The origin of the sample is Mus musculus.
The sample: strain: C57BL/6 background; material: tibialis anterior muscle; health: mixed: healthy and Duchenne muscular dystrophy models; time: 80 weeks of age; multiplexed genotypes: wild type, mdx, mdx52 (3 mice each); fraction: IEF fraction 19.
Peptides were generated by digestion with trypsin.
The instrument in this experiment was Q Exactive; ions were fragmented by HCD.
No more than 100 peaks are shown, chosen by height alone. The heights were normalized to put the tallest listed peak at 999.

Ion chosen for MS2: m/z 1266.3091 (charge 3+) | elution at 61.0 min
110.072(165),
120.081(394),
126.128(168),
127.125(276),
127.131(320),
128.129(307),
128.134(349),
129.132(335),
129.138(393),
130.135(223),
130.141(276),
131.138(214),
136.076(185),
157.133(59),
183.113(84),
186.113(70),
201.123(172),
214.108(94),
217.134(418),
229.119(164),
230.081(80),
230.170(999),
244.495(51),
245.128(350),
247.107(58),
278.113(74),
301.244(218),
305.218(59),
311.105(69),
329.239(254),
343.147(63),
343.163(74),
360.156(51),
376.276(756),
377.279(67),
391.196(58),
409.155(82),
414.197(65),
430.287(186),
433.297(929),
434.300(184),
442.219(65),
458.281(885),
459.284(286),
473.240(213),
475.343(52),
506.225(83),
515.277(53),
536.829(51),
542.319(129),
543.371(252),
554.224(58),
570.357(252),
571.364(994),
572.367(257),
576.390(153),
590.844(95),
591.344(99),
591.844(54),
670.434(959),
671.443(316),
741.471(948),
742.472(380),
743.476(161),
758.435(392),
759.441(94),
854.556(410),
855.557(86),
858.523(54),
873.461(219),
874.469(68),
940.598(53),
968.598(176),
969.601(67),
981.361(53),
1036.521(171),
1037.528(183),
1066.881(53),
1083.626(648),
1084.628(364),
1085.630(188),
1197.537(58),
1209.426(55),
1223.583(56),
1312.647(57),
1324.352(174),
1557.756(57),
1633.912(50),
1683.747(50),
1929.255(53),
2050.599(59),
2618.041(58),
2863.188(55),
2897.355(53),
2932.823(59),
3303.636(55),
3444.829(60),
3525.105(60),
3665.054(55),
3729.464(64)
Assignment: (+229.16)-VEIVAINDPFIDLNYMVYM(+15.99)FQYDSTHGK(+229.16)
ID confidence: 0.65
Other candidates: (+229.16)-VEIVAINDPFIDLNYM(+15.99)VYMFQYDSTHGK(+229.16) - 0.30
These differ only in where the modification sits.
Precursor neutral mass: 3795.905 Da
Annotated peaks, taking the likeliest candidate: 376.276 [y_1] | 433.297 [y_2] | 570.357 [y_3] | 758.435 [y_5] | 873.461 [y_6] | 1036.521 [y_7] | 329.239 [b_1] | 458.281 [b_2] | 571.364 [b_3] | 670.434 [b_4] | 741.471 [b_5] | 854.556 [b_6] | 968.598 [b_7] | 1083.626 [b_8] | 1557.756 [y_11-64] | 301.244 [a_1] | 430.287 [a_2] | 543.371 [a_3] | 940.598 [a_7] | 201.123 [internal ID-28] | 217.134 [internal PF-28] | 229.119 [internal ID] | 245.128 [internal PF] | 278.113 [internal NY] | 311.105 [internal YM(+15.99)] | 343.163 [internal IND] | 360.156 [internal DPF] | 391.196 [internal LNY] | 409.155 [internal NYM] | 414.197 [internal AIND] | 473.240 [internal DPFI] | 506.225 [internal DLNY] | 554.224 [internal FQYD] | 110.072 [Imm-H] | 120.081 [Imm-F] | 136.076 [Imm-Y] | 230.170 [intact tag] | 126.128 [reporter] | 127.125 [reporter] | 127.131 [reporter] | 128.129 [reporter] | 128.134 [reporter] | 129.132 [reporter] | 129.138 [reporter] | 130.135 [reporter] | 130.141 [reporter] | 131.138 [reporter] | 377.279 [y_1 isotope] | 434.300 [y_2 isotope] | 459.284 [b_2 isotope] | 572.367 [b_3 isotope] | 671.443 [b_4 isotope] | 742.472 [b_5 isotope] | 743.476 [b_5 2nd isotope] | 759.441 [y_5 isotope] | 855.557 [b_6 isotope] | 874.469 [y_6 isotope] | 969.601 [b_7 isotope] | 1037.528 [y_7 isotope] | 1084.628 [b_8 isotope] | 1085.630 [b_8 2nd isotope]